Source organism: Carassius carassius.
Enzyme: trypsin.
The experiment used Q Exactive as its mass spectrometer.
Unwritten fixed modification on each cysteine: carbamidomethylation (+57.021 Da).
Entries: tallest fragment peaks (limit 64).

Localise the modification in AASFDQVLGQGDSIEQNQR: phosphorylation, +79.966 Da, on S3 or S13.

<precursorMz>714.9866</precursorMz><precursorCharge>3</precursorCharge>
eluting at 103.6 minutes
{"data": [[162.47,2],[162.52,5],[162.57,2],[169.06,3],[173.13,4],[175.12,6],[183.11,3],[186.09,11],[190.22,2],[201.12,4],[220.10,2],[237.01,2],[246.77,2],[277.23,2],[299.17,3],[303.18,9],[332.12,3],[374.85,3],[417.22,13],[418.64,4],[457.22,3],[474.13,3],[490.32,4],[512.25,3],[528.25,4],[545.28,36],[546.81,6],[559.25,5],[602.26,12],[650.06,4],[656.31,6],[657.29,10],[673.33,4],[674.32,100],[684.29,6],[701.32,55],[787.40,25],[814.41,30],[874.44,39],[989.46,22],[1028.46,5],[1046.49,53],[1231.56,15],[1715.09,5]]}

The location is S3: AAS(ph)FDQVLGQGDSIEQNQR. A fit to y7 at 874.44, y8 at 989.46 and y9 at 1046.49 is obtained with S3 and not with S13.

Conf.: 0.99
Fragment assignments: 173.13 -> SI-CO internal; 175.12 -> y1; 183.11 -> SI-H2O internal; 186.09 -> GQ internal; 201.12 -> SI internal; 299.17 -> LGQ internal; 303.18 -> y2; 417.22 -> y3; 528.25 -> y4-NH3; 545.28 -> y4; 602.26 -> b6-H3PO4; 656.31 -> y5-H2O; 657.29 -> y5-NH3; 674.32 -> y5; 701.32 -> b7-H3PO4; 787.40 -> y6; 814.41 -> b8-H3PO4; 874.44 -> y7; 989.46 -> y8; 1046.49 -> y9; 1231.56 -> y11